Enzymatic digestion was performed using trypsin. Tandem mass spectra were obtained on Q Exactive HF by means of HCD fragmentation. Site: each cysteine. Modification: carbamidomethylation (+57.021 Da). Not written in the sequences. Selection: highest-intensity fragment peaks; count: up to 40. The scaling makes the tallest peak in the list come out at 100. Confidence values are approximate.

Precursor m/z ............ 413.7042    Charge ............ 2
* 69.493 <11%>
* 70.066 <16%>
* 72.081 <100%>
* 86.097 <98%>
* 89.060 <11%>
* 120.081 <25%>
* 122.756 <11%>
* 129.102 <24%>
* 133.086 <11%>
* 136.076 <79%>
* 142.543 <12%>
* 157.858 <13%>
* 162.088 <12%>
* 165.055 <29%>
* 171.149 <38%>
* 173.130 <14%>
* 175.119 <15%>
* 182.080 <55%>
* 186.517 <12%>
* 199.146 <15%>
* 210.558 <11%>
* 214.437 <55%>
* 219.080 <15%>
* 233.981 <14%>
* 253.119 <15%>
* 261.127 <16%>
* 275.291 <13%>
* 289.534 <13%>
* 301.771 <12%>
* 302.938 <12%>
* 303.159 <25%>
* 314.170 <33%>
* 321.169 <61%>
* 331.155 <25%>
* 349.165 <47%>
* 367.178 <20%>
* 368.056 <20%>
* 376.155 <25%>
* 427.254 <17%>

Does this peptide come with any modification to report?
Yes, it has oxidation on M5.

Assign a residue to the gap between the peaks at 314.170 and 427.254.
The two peaks differ by 113.084; this matches leucine or isoleucine (L/I), residue mass 113.084.

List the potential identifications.
VVDLM[+15.9949]AY, very strong

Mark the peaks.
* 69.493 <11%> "n/a"
* 70.066 <16%> "n/a"
* 72.081 <100%> "imm(V)"
* 86.097 <98%> "imm(L/I)"
* 89.060 <11%> "n/a"
* 120.081 <25%> "n/a"
* 122.756 <11%> "n/a"
* 129.102 <24%> "n/a"
* 133.086 <11%> "n/a"
* 136.076 <79%> "imm(Y)"
* 142.543 <12%> "n/a"
* 157.858 <13%> "n/a"
* 162.088 <12%> "n/a"
* 165.055 <29%> "n/a"
* 171.149 <38%> "a2"
* 173.130 <14%> "n/a"
* 175.119 <15%> "n/a"
* 182.080 <55%> "y1"
* 186.517 <12%> "n/a"
* 199.146 <15%> "b2"
* 210.558 <11%> "n/a"
* 214.437 <55%> "n/a"
* 219.080 <15%> "int M[+15.9949]A"
* 233.981 <14%> "n/a"
* 253.119 <15%> "y2"
* 261.127 <16%> "int LM[+15.9949]"
* 275.291 <13%> "n/a"
* 289.534 <13%> "n/a"
* 301.771 <12%> "n/a"
* 302.938 <12%> "n/a"
* 303.159 <25%> "n/a"
* 314.170 <33%> "b3"
* 321.169 <61%> "n/a"
* 331.155 <25%> "n/a"
* 349.165 <47%> "n/a"
* 367.178 <20%> "n/a"
* 368.056 <20%> "n/a"
* 376.155 <25%> "int DLM[+15.9949]"
* 427.254 <17%> "b4"

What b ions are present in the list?
b2, b3 and b4.

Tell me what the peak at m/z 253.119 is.
The annotation at m/z 253.119 is y2, which stands for the last 2 residues (AY), charge 1+.

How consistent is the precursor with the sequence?
A theoretical m/z of 413.7044 puts the error at -0.5 ppm.

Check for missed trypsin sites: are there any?
No missed cleavages.